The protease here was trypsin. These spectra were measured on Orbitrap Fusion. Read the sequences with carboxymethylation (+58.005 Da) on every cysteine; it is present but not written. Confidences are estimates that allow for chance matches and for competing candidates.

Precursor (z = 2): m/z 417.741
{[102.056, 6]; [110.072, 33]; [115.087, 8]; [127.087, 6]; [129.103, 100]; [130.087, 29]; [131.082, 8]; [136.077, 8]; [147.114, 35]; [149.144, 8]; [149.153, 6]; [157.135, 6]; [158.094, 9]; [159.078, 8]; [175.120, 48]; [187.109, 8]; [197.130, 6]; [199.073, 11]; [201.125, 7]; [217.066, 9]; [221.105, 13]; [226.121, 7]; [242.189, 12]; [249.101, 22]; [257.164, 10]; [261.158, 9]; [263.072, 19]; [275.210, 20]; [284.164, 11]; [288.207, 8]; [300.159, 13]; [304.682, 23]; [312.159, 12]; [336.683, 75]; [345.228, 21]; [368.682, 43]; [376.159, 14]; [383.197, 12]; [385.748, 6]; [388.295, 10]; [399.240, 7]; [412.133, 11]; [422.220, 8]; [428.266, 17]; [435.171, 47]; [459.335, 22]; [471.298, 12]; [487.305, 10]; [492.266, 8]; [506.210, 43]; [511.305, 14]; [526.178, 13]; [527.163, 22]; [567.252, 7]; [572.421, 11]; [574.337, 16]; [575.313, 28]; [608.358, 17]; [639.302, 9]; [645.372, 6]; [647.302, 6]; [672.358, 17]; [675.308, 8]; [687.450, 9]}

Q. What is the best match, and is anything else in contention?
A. M(ox)DLALKK
P(correct): 99%
Competing matches: none found

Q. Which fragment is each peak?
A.
ion	m/z
y1-H2O	129.103
y1	147.114
y1-NH3	130.087
y4	459.335
y2	275.210
b2	263.072
b3	376.159
b3-CH4SO	312.159
b4-CH4SO	383.197
b2-CH4SO	199.073
y5	572.421
y3	388.295
y6	687.450
precursor-CH4SO²⁺	385.748